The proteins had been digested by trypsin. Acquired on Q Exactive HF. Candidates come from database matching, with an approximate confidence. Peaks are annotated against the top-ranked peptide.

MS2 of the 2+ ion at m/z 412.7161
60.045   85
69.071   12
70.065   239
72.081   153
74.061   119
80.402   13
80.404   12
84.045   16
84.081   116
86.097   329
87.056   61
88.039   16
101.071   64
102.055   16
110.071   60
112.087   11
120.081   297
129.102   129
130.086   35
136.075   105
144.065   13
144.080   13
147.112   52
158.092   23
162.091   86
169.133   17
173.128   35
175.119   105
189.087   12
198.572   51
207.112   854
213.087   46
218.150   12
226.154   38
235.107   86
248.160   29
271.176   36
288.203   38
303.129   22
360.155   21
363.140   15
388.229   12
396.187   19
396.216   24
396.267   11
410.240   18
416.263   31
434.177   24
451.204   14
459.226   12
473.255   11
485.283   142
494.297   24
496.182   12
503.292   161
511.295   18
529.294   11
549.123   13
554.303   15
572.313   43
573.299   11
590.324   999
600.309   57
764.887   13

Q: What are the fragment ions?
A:
- 175.119: y1
- 288.203: y2
- 416.263: y3
- 503.292: y4
- 590.324: y5
- 235.107: b2
- 158.092: y1-NH3
- 271.176: y2-NH3
- 485.283: y4-H2O
- 572.313: y5-H2O
- 573.299: y5-NH3
- 60.045: a1
- 207.112: a2
- 303.129: internal SSQ
- 84.045: imm Q-NH3
- 86.097: imm L/I
- 101.071: imm Q
- 112.087: imm R-NH3
- 120.081: imm F

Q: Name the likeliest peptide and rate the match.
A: SFSSQLR - firm, 99%

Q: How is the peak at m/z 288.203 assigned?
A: At m/z 288.203 the ion is y2, which denotes the last 2 residues (LR), charge 1+.

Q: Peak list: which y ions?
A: y1, y2, y3, y4 and y5.